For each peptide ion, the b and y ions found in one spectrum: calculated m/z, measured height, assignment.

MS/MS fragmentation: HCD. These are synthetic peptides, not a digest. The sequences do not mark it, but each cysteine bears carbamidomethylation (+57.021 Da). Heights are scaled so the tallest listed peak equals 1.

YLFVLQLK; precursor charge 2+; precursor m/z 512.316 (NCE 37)
<peaks>
(147.113 | 0.200) = y1
(260.197 | 0.650) = y2
(277.155 | 0.760) = b2
(374.242 | 0.020) = y6^2
(388.255 | 0.450) = y3
(424.223 | 0.070) = b3
(501.340 | 1.000) = y4
(600.408 | 0.520) = y5
(747.476 | 0.960) = y6
(860.560 | 0.140) = y7
</peaks>

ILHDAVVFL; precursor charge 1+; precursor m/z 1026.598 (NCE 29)
<peaks>
(364.234 | 0.160) = b3
(479.261 | 0.180) = b4
(550.298 | 0.550) = b5
(649.367 | 1.000) = b6
(748.435 | 0.760) = b7
(800.430 | 0.120) = y7
(895.504 | 0.300) = b8
(913.514 | 0.020) = y8
</peaks>

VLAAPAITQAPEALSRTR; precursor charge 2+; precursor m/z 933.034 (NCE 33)
<peaks>
(175.119 | 0.320) = y1
(213.160 | 0.350) = b2
(276.167 | 0.080) = y2
(284.197 | 0.550) = b3
(355.234 | 0.110) = b4
(615.333 | 0.070) = y11^2
(703.421 | 0.230) = y6
(755.920 | 1.000) = y14^2
(791.439 | 0.320) = y15^2
(826.958 | 0.100) = y16^2
(929.516 | 0.120) = y8
(1000.553 | 0.100) = y9
(1229.660 | 0.110) = y11
(1510.834 | 0.260) = y14
</peaks>

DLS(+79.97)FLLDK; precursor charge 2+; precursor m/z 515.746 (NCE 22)
<peaks>
(147.113 | 0.130) = y1
(229.118 | 0.410) = b2
(262.140 | 0.200) = y2
(375.224 | 0.180) = y3
(396.117 | 0.060) = b3
(458.233 | 0.130) = y7^2
(488.308 | 0.110) = y4
(635.376 | 0.170) = y5
(656.269 | 0.100) = b5
(802.375 | 1.000) = y6
</peaks>

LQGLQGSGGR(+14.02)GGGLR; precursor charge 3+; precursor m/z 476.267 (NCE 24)
<peaks>
(242.150 | 0.110) = b2
(299.171 | 0.030) = b3
(444.244 | 0.100) = y10^2
(508.273 | 0.140) = y11^2
(564.815 | 0.050) = y12^2
(593.326 | 1.000) = y13^2
(657.355 | 0.080) = y14^2
</peaks>

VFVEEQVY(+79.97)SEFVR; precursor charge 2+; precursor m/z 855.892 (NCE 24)
<peaks>
(175.119 | 0.190) = y1
(247.144 | 0.710) = b2
(274.187 | 0.070) = y2
(346.213 | 0.330) = b3
(421.256 | 0.160) = y3
(475.255 | 0.300) = b4
(550.298 | 0.060) = y4
(604.298 | 0.200) = b5
(618.768 | 0.070) = y9^2
(637.330 | 0.310) = y5
(683.290 | 0.210) = y10^2
(732.356 | 0.310) = b6
(732.824 | 0.720) = y11^2
(806.358 | 0.100) = y12^2
(831.425 | 0.280) = b7
(880.360 | 1.000) = y6
(979.428 | 0.650) = y7
(1074.454 | 0.060) = b8
(1107.487 | 0.280) = y8
(1236.530 | 0.470) = y9
(1365.572 | 0.480) = y10
(1464.641 | 0.250) = y11
</peaks>

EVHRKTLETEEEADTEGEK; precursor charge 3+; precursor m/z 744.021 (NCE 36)
<peaks>
(147.113 | 0.480) = y1
(276.155 | 0.150) = y2
(333.177 | 1.000) = y3
(462.219 | 0.370) = y4
(497.277 | 0.190) = b8^2
(522.278 | 0.190) = b4
(547.801 | 0.190) = b9^2
(563.267 | 0.690) = y5
(612.323 | 0.170) = b10^2
(676.844 | 0.140) = b11^2
(678.294 | 0.410) = y6
(741.365 | 0.160) = b12^2
(749.331 | 0.830) = y7
(834.397 | 0.150) = b14^2
(864.505 | 0.120) = b7
(878.374 | 0.570) = y8
(1007.416 | 0.700) = y9
(1136.459 | 0.230) = y10
(1237.507 | 0.480) = y11
</peaks>

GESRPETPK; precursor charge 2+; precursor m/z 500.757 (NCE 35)
<peaks>
(147.113 | 0.340) = y1
(187.071 | 0.160) = b2
(244.166 | 1.000) = y2
(286.158 | 0.010) = y5^2
(345.213 | 0.140) = y3
(379.177 | 0.060) = b7^2
(407.725 | 0.410) = y7^2
(427.704 | 0.050) = b8^2
(430.204 | 0.200) = b4
(472.246 | 0.080) = y8^2
(527.257 | 0.070) = b5
(656.300 | 0.560) = b6
(757.348 | 0.960) = b7
(814.442 | 0.140) = y7
(854.400 | 0.020) = b8
</peaks>

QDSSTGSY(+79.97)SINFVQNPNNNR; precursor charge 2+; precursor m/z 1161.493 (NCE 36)
<peaks>
(175.119 | 0.070) = y1
(244.093 | 0.040) = b2
(289.162 | 0.140) = y2
(403.205 | 0.050) = y3
(517.248 | 0.050) = y4
(614.300 | 1.000) = y5
(728.343 | 0.510) = y6
(856.402 | 0.440) = y7
(955.470 | 0.430) = y8
(1102.539 | 0.280) = y9
(1216.582 | 0.430) = y10
(1329.666 | 0.050) = y11
(1416.698 | 0.150) = y12
</peaks>